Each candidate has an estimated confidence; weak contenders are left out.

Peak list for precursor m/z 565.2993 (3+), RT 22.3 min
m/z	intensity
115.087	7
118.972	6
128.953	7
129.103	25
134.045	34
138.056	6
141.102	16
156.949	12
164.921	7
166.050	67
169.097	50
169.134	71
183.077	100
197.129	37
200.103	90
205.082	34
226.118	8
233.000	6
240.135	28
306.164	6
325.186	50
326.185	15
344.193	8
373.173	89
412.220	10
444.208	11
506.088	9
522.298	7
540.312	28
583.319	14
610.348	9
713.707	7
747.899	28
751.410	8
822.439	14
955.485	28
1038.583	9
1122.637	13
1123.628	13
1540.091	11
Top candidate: AQPVQSKPQKASAPAAD
Est. probability: 0.90
Lower-ranked matches: n/a
Monoisotopic mass: 1692.8795 Da
Precursor error: -2.0 ppm
Cleavages seen: 6 of 16
Species: Homo sapiens
Residues the ladder does not order: A1-Q2, P3-K7, P8-S12, P14-A15
Marked peaks: y1 at 134.045, y2 at 205.082, y4 at 373.173, y5 at 444.208, y10 at 955.485, y15++ at 747.899, b2 at 200.103, b2-NH3 at 183.077, int. AP-CO at 141.102, int. AP at 169.097, int. PV-CO at 169.134, int. PV at 197.129, int. QP at 226.118, int. APA at 240.135, int. QPV at 325.186, int. QSK-H2O at 326.185, int. QSK at 344.193, int. PVQS at 412.220, int. PVQSK at 540.312, int. PQKASA at 583.319

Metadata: The sample analysed here came from Homo sapiens. Fragmentation method: HCD.